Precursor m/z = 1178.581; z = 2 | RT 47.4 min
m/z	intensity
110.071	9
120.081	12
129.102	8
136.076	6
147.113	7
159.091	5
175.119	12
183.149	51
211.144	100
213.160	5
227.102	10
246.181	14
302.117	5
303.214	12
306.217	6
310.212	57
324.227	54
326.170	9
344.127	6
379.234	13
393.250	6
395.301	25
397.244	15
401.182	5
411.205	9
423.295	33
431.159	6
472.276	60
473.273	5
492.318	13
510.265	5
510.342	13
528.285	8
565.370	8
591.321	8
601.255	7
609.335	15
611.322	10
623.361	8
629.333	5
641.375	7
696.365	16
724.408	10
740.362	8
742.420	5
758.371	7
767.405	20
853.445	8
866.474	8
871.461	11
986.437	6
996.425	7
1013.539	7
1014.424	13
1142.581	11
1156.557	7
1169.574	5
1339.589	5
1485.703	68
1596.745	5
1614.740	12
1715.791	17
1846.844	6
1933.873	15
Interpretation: LPIVSMTEPMDEFVASHPEVK
Confidence: 99%
Elemental formula: C105H166N24O33S2
Monoisotopic mass: 2355.1491 Da
Share of listed intensity explained: 81%
Bonds covered: 16 of 20
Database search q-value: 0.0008
Protein match: DUF1015 domain-containing protein (PCOR1329_LOCUS59037, A0ABN9VM34)
Position in protein: 356-376
Neutral mass: 2355.147 Da
Assigned peaks:
110.071	9	imm. H
120.081	12	imm. F
129.102	8	y(1)-H2O
136.076	6	unknown
147.113	7	y(1)
159.091	5	unknown
175.119	12	unknown
183.149	51	a(2)
211.144	100	b(2)
213.160	5	internal-IV
227.102	10	internal-EP
246.181	14	y(2)
302.117	5	unknown
303.214	12	unknown
306.217	6	b(3)-H2O
310.212	57	internal-PIV
324.227	54	b(3)
326.170	9	internal-PEV
344.127	6	internal-PMD
379.234	13	unknown
393.250	6	unknown
395.301	25	a(4)
397.244	15	internal-PIVS
401.182	5	unknown
411.205	9	unknown
423.295	33	b(4)
431.159	6	unknown
472.276	60	y(4)
473.273	5	unknown
492.318	13	b(5)-H2O
510.265	5	unknown
510.342	13	unknown
528.285	8	internal-PIVSM
565.370	8	unknown
591.321	8	y(5)-H2O
601.255	7	unknown
609.335	15	y(5)
611.322	10	unknown
623.361	8	b(6)-H2O
629.333	5	internal-PIVSMT
641.375	7	b(6)
696.365	16	y(6)
724.408	10	b(7)-H2O
740.362	8	unknown
742.420	5	b(7)
758.371	7	unknown
767.405	20	y(7)
853.445	8	b(8)-H2O
866.474	8	y(8)
871.461	11	b(8)
986.437	6	unknown
996.425	7	unknown
1013.539	7	y(9)
1014.424	13	unknown
1142.581	11	y(10)
1156.557	7	unknown
1169.574	5	precursor-H2O^2+
1339.589	5	unknown
1485.703	68	y(13)
1596.745	5	y(14)-H2O
1614.740	12	y(14)
1715.791	17	y(15)
1846.844	6	y(16)
1933.873	15	y(17)

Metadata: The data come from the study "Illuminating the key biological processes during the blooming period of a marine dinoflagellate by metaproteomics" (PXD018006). The sample under study is from Prorocentrum donghaiense. Experimental condition: material: cells (field phytoplankton); setting: coastal sea, dinoflagellate bloom area; extract: tryptic peptides, high-pH reversed-phase fraction. Peptides were generated by digestion with trypsin. How were the spectra acquired? On Q Exactive HF, using HCD.